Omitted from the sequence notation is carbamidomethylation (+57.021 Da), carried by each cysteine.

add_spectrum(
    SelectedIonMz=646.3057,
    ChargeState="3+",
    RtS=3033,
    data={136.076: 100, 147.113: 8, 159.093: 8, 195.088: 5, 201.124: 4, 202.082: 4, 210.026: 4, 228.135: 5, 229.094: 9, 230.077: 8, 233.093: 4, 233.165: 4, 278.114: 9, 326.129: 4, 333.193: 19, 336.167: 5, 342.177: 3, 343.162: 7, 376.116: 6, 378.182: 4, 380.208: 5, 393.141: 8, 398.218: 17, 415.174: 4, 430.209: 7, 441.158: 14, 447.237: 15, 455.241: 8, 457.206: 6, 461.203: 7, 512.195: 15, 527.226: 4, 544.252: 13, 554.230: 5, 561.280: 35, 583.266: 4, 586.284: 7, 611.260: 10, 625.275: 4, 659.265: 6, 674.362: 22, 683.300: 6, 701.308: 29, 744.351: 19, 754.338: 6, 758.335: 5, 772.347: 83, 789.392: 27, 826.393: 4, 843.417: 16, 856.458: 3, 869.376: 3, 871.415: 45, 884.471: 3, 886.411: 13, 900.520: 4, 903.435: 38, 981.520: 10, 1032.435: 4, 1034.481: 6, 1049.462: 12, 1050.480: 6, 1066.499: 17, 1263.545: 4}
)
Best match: FIHGMDAVYNDINNWK (confidence 0.99)
Molecular formula: C88H125N23O25S
Calculated monoisotopic mass: 1935.8938 Da
Protein: Pyruvate decarboxylase (FUG_LOCUS350162, A0A2H3FU73)
Species: Gibberella zeae
Residues whose order the peaks leave open: F1-H3
Ions assigned: 136.076 = imm. Y, 147.113 = y1+, 159.093 = imm. W, 195.088 = int. HG, 202.082 = int. ND-CO, 228.135 = int. IN, 229.094 = int. NN, 230.077 = int. ND, 233.165 = a2+, 278.114 = int. YN, 326.129 = int. HGM, 333.193 = y2+, 342.177 = int. INN, 343.162 = int. NDI, 380.208 = b3-H2O+, 393.141 = int. YND, 398.218 = b3+, 415.174 = int. NNW, 430.209 = y3-NH3+, 441.158 = int. HGMD, 447.237 = y3+, 455.241 = b4+, 457.206 = int. NDIN, 544.252 = y4-NH3+, 561.280 = y4+, 586.284 = b5+, 674.362 = y5+, 683.300 = b6-H2O+, 701.308 = b6+, 744.351 = a7+, 754.338 = b7-H2O+, 772.347 = b7+, 789.392 = y6+, 843.417 = a8+, 871.415 = b8+, 886.411 = y7-NH3+, 903.435 = y7+, 1034.481 = b9+, 1049.462 = y8-NH3+, 1066.499 = y8+, 1263.545 = b11+

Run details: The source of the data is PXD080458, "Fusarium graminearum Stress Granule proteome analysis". The sample was sourced from Fusarium graminearum. Protease used: trypsin. Recorded on Q Exactive.